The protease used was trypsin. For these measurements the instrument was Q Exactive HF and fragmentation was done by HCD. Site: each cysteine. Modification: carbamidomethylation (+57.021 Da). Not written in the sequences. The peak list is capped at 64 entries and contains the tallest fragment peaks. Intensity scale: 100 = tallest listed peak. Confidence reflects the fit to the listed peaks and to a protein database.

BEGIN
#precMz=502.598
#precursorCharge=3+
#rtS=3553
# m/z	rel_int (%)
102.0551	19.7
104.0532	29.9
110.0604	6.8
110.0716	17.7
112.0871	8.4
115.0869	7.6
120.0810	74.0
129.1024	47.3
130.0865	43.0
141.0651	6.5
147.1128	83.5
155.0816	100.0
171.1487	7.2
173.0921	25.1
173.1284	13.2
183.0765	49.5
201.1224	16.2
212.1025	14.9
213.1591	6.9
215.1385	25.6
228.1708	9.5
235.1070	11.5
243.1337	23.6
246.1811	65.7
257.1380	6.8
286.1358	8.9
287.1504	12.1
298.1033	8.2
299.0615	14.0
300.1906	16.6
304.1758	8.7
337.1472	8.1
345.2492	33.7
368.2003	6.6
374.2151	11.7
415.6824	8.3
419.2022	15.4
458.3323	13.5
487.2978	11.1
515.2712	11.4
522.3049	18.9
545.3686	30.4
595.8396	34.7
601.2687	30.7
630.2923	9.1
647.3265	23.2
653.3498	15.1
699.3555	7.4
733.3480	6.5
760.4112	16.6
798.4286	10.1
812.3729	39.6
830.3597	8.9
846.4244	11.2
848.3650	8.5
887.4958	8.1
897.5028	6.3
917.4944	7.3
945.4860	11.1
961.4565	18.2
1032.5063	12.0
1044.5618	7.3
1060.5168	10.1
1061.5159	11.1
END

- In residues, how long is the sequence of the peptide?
  13 residues long.

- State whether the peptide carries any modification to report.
  Negative.

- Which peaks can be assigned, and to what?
    102.0551 a(1)
  104.0532 imm. M
  112.0871 imm. R-NH3
  120.0810 imm. F
  129.1024 y(1)-H2O
  130.0865 y(1)-NH3
  147.1128 y(1)
  173.0921 a(2)
  173.1284 y(3)++
  183.0765 b(2)-H2O
  201.1224 internal SI
  212.1025 internal PN
  213.1591 internal IV
  228.1708 y(2)-H2O
  246.1811 y(2)
  298.1033 b(3)-H2O
  300.1906 internal SIV
  304.1758 internal FR
  345.2492 y(3)
  419.2022 internal DFR
  458.3323 y(4)
  515.2712 internal FRPN
  522.3049 y(9)++
  545.3686 y(5)
  595.8396 y(10)++
  601.2687 b(5)-H2O
  653.3498 y(11)++
  812.3729 b(7)-H2O
  887.4958 y(8)

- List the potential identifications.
  EADFRPNMSIVVK
Confidence: 99%